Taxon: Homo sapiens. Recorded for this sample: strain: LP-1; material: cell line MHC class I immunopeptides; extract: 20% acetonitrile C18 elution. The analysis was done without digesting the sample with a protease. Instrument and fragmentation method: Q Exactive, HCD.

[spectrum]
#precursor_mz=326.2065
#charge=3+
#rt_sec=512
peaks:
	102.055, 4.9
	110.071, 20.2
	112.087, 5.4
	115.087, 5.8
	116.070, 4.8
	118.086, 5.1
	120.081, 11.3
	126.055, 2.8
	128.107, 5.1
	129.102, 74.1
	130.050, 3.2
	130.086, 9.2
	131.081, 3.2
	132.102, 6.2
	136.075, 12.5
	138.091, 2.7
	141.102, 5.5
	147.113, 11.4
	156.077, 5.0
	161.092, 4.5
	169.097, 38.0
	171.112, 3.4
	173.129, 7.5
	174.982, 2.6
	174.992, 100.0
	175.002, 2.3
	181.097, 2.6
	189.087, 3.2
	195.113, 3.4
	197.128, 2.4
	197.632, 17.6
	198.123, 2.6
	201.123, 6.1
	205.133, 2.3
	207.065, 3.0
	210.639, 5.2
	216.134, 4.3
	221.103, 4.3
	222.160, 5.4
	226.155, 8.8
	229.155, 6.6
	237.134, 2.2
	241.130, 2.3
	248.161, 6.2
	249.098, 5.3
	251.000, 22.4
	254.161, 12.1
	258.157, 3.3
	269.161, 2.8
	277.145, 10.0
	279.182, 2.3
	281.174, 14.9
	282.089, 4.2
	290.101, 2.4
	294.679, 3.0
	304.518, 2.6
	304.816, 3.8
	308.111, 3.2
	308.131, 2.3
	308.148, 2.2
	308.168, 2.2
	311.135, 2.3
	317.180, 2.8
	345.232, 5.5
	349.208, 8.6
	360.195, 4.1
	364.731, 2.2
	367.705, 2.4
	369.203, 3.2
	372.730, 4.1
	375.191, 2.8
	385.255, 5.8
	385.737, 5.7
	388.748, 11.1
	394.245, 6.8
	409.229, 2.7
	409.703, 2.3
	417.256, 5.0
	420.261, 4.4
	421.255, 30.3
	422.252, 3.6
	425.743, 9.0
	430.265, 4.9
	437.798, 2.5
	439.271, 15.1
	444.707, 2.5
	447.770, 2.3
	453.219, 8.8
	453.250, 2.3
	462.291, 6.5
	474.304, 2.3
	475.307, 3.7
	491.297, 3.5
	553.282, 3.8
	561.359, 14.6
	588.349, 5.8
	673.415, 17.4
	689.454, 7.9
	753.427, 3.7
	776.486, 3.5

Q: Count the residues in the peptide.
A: 9 residues in total.

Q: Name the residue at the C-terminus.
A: Lysine, K.

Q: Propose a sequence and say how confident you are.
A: VTSKVLTTK (high)

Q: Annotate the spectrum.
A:
116.070  y2-17^2
129.102  y1-18
130.086  y1-17
147.113  y1
173.129  a2
201.123  b2
248.161  y2
345.232  y6^2
349.208  y3
388.748  y7^2
430.265  y8-18^2
439.271  y8^2
462.291  y4
561.359  y5
689.454  y6
776.486  y7

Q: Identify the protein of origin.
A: Trafficking protein particle complex subunit 9 (TRAPPC9, Q96Q05), residues 751 to 759.

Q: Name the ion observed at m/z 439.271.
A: The identity of the m/z 439.271 peak is y8^2: the last 8 residues (TSKVLTTK), charge 2+.

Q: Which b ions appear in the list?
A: b2.